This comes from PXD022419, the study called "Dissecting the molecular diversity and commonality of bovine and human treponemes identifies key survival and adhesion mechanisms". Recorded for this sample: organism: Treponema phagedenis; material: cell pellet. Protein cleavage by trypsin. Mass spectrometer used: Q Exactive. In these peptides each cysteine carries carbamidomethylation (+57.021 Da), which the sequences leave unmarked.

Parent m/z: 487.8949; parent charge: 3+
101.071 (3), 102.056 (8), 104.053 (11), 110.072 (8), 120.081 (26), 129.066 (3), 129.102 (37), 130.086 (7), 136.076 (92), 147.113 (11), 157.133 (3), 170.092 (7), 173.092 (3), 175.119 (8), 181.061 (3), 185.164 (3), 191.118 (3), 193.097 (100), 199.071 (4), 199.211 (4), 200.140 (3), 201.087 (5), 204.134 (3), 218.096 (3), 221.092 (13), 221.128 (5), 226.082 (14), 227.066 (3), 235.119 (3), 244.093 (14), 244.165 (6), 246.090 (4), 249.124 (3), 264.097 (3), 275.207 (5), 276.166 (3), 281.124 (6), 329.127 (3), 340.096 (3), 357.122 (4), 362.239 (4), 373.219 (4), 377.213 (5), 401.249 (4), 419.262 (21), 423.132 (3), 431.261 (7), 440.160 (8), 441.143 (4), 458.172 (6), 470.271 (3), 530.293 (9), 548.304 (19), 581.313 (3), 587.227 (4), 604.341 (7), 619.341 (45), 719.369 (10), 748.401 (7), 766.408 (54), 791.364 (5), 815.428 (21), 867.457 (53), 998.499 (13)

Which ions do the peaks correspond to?
imm(E) (102.056), imm(M) (104.053), imm(F) (120.081), y1-H2O (129.102), y1-NH3 (130.086), imm(Y) (136.076), y1 (147.113), int(AE-CO) (173.092), a2 (193.097), int(AE) (201.087), int(NM-CO) (218.096), b2 (221.092), int(TF-CO) (221.128), int(EN-H2O) (226.082), int(EN) (244.093), int(NM) (246.090), int(TF) (249.124), y2 (275.207), y3 (362.239), y4-H2O (401.249), y4 (419.262), y5-H2O (530.293), y5 (548.304), y6 (619.341), y7-H2O (748.401), y7 (766.408), y8 (867.457), y9 (998.499)

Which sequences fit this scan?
{"GYENMTFAEGSKK": "99%"}

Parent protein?
Periplasmic binding protein domain-containing protein (TPHV1_210032, A0A0B7GT29, Treponema phagedenis), residues 312 to 324.

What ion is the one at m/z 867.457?
That peak, m/z 867.457, is y8: the last 8 residues (TFAEGSKK), charge 1+.